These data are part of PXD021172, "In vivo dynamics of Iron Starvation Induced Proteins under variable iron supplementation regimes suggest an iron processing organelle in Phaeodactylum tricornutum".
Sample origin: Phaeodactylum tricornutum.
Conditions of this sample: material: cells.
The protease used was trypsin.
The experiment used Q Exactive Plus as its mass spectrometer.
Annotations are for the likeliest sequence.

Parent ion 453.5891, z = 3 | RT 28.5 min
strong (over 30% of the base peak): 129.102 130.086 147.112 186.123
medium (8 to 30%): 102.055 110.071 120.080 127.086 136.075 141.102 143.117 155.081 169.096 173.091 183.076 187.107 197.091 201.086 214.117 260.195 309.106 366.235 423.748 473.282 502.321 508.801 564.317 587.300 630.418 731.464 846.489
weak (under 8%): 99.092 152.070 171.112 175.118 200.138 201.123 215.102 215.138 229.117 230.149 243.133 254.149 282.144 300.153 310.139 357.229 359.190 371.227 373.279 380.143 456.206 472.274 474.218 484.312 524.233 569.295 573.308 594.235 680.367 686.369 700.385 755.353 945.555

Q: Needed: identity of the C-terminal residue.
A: Residue: lysine (K).

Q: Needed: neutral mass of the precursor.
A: First m/z − 1.00728, then × 3: 1357.745 Da.

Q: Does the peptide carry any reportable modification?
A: None to report.

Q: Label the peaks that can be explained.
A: 147.112 y1, 260.195 y2, 373.279 y3, 502.321 y4, 630.418 y5, 731.464 y6, 366.235 y6++, 846.489 y7, 423.748 y7++, 945.555 y8, 473.282 y8++, 508.801 y9++, 214.117 b2, 129.102 y1-H2O, 130.086 y1-NH3, 484.312 y4-H2O, 357.229 y6-H2O++, 564.317 y10-H2O++, 197.091 b2-NH3, 186.123 a2, 143.117 internal-AV-CO, 171.112 internal-AV, 173.091 internal-EA-CO, 183.076 internal-EA-H2O, 187.107 internal-VD-CO, 201.086 internal-EA, 201.123 internal-VE-CO, 215.102 internal-VD, 215.138 internal-EI-CO, 229.117 internal-VE, 230.149 internal-TK, 243.133 internal-EI, 282.144 internal-VEA-H2O, 300.153 internal-VEA, 359.190 internal-TKE, 371.227 internal-KEI, 472.274 internal-TKEI, 474.218 internal-DTKE, 102.055 immonium E

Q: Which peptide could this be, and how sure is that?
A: NVEAVDTKEIIK
Reliability: near certain

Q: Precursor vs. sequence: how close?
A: We calculate m/z 453.5890, so the error is +0.1 ppm.